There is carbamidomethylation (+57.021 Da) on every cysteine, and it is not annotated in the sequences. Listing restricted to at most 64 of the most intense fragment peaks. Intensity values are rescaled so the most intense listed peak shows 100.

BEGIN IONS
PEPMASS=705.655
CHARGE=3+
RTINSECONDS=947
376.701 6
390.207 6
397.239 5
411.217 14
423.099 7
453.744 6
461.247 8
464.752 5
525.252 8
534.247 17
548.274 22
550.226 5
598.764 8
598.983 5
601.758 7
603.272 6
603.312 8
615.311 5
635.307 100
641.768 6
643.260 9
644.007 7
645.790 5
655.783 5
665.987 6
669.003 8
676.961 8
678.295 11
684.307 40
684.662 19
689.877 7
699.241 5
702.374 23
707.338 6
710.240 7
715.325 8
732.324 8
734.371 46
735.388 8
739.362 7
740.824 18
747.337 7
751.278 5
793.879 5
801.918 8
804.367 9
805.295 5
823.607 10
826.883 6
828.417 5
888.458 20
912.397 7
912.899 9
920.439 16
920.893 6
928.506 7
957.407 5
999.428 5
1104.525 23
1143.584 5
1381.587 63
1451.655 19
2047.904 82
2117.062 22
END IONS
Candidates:
1. KYPDVVWCM[Oxidation]DAVSSAAGSR	0.99
Mods: oxidation on M9
Matched intensity: 44%
Measured neutral mass: 2113.943 Da
Annotated peaks: y4+ = 390.207, internal-CM[Oxidation]D = 423.099, y5+ = 461.247, y11++ = 534.247, y6+ = 548.274, b5+ = 603.312, y7+ = 635.307, b10++ = 655.783, b6+ = 702.374, b12-NH3++ = 732.324, y8+ = 734.371, b12++ = 740.824, b7+ = 888.458, y17++ = 912.397, y17++ 13C = 912.899, y10+ = 920.439, b11+ = 1381.587

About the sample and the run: Origin (species): Akkermansia muciniphila ATCC BAA-835. Sample conditions: strain: ATCC BAA-835; treatment: monoculture; medium: BHI base medium; material: cell pellet; time: 24 h. Proteins were cut into peptides with trypsin. The spectra were recorded on timsTOF Pro.